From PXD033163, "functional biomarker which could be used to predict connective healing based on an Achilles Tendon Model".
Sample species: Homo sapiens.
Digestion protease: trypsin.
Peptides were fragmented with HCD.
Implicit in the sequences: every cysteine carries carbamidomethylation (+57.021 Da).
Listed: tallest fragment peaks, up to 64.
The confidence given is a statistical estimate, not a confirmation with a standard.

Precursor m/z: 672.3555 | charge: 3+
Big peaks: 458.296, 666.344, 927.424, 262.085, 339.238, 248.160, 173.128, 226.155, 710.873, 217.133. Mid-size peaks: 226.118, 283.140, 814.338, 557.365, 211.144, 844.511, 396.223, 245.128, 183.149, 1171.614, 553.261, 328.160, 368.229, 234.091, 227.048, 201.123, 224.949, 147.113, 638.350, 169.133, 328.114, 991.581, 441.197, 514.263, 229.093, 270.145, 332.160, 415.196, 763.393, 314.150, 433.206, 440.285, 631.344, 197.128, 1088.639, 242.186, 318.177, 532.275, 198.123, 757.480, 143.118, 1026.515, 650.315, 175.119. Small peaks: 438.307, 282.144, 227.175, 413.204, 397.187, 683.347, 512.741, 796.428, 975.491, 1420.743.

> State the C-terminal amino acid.
Threonine (T).

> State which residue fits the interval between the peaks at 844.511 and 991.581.
The step is 147.070; phenylalanine (F) has residue mass 147.068 and matches it.

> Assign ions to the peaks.
234.091 is a2; 248.160 is y2; 262.085 is b2; 314.150 is internal PFS-H2O; 328.114 is internal PDD; 332.160 is internal PFS; 339.238 is internal PLK; 433.206 is internal PFST; 438.307 is internal VPLK; 440.285 is y4-H2O; 441.197 is internal PDDL; 458.296 is y4; 512.741 is b9++; 532.275 is internal PFSTV; 553.261 is internal PKPDD; 557.365 is y5; 631.344 is internal PFSTVV; 666.344 is parent-H2O+++; 757.480 is y7; 814.338 is b7; 844.511 is y8; 927.424 is b8; 991.581 is y9; 1088.639 is y10

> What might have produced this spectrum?
TCPKPDDLPFSTVVPLKT
Est. probability: 99%
Other possibilities: nothing close

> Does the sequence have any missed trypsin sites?
missed=1; after K17.

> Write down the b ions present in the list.
b2, b7, b8 and b9.

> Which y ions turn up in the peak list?
y2, y4, y5, y7, y8, y9 and y10.